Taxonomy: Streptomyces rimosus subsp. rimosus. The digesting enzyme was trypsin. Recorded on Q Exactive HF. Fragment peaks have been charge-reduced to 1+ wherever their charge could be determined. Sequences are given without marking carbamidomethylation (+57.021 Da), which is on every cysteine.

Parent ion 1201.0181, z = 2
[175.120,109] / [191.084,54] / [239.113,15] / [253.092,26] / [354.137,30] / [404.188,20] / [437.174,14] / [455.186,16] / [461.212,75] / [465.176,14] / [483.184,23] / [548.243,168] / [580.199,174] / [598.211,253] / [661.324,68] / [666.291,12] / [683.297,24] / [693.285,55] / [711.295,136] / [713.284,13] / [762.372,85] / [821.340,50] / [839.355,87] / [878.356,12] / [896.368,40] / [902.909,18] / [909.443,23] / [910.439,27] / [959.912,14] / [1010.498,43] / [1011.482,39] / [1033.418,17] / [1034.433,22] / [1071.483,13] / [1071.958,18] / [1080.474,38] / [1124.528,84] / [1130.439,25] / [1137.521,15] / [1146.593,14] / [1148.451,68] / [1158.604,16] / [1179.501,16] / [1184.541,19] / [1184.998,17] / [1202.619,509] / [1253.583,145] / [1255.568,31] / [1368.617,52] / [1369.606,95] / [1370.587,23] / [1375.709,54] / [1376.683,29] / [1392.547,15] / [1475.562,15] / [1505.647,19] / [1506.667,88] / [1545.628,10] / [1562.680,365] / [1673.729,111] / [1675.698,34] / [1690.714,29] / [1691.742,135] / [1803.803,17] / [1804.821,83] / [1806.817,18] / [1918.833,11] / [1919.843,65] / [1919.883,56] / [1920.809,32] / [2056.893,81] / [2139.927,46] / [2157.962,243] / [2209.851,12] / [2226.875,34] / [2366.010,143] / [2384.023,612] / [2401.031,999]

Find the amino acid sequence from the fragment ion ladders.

The precursor m/z of 1201.0181 at charge 2+ translates to a neutral mass of 2400.022 Da.

Beginning at water plus a proton (19.018), read the y ions from the C-terminus:
y1 175.120: +156.102 = R
y? 404.188: +229.068 = perhaps D + N (order unknown)
y? 461.212: +57.024 = G
y? 548.243: +87.031 = S
y? 661.324: +113.081 = L/I
y? 762.372: +101.048 = T
y? 909.443: +147.071 = F
y? 1010.498: +101.055 = T
y? 1124.528: +114.030 = N
y? 1253.583: +129.055 = E
y? 1368.617: +115.034 = D
y? 1562.680: +194.063 = perhaps G + H (order unknown)
y? 1803.803: +241.123 = perhaps L/I + Q (order unknown)
y? 1918.833: +115.030 = D
MH+ - last y ion: 482.20 = a stretch that the mass alone does not identify

b series (read from the N-terminus; start 1.007, a proton):
b? 483.184: +482.177 = a stretch that the mass alone does not identify
b? 598.211: +115.027 = D
b? 711.295: +113.084 = L/I
b? 839.355: +128.060 = Q
b? 896.368: +57.013 = G
b? 1033.418: +137.050 = H
b? 1148.451: +115.033 = D

Partial sequence: <482.177>DLQGHDENTFTLSG<229.068>R. L stands for leucine or isoleucine, which have the same mass.

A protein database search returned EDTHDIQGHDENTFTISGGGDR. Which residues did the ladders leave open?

482.177 = EDTH (calculated 482.176)
229.068 = GGD (calculated 229.070)
Total: 2400.021 Da calculated, 2400.022 Da from the precursor.

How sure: 0.99
Fragment matches: 175.120 y1 | 354.137 int. DTH | 404.188 y4 | 455.186 a4 | 461.212 y5 | 465.176 b4-H2O | 483.184 b4 | 548.243 y6 | 580.199 b5-H2O | 598.211 b5 | 661.324 y7 | 683.297 a6 | 693.285 b6-H2O | 711.295 b6 | 762.372 y8 | 821.340 b7-H2O | 839.355 b7 | 878.356 b8-H2O | 896.368 b8 | 909.443 y9 | 959.912 y18++ | 1010.498 y10 | 1033.418 b9 | 1124.528 y11 | 1130.439 b10-H2O | 1148.451 b10 | 1253.583 y12 | 1368.617 y13 | 1475.562 b13-NH3 | 1505.647 y14 | 1545.628 y15-NH3 | 1562.680 y15 | 1673.729 y16-NH3 | 1690.714 y16 | 1803.803 y17 | 1918.833 y18 | 2139.927 y20-NH3 | 2209.851 b21-NH3 | 2226.875 b21 | 2401.031 parent